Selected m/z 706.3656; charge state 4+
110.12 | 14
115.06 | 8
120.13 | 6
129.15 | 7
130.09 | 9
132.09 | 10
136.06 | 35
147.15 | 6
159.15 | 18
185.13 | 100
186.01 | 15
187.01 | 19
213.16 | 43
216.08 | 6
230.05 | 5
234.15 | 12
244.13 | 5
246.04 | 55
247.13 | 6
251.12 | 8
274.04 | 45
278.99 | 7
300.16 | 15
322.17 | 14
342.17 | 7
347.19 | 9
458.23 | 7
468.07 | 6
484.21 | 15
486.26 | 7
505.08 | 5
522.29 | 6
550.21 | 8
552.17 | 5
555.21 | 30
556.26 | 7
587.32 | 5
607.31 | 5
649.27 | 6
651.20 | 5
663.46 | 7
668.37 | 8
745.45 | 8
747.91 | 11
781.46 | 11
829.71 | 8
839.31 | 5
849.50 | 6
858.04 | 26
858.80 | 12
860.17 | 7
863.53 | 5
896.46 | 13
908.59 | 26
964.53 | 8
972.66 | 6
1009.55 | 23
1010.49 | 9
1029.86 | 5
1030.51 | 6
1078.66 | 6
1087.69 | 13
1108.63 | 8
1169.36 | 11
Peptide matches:
1. LVSWYDNETGYSNK[Carbamidomethyl]VLDLIAHISK - 70%
Neutral mass: 2821.433 Da
Peak labels:
mz,ion
147.15,y1
234.15,y2
347.19,y3
484.21,y4
555.21,y5
668.37,y6
781.46,y7
896.46,y8
1009.55,y9
1108.63,y10
747.91,y13 2+
829.71,y14 2+
908.59,y16 2+
1030.51,y18 2+
1087.69,y19 2+
1169.36,y20 2+
213.16,b2
300.16,b3
486.26,b4
649.27,b5
129.15,y1-H2O
130.09,y1-NH3
216.08,y2-H2O
185.13,a2
458.23,a4
858.04,y15 2+ or b14 2+
110.12,imm. H
136.06,imm. Y
159.15,imm. W
556.26,y5 iso1
1010.49,y9 iso1

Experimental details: Source species: Salmonella phage SPN3US. Recorded for this sample: material: cells; medium: M9CA medium with glucose. The digesting enzyme was trypsin. Recorded on Orbitrap Fusion Lumos. The fragment scans are low resolution (about ±0.5 m/z).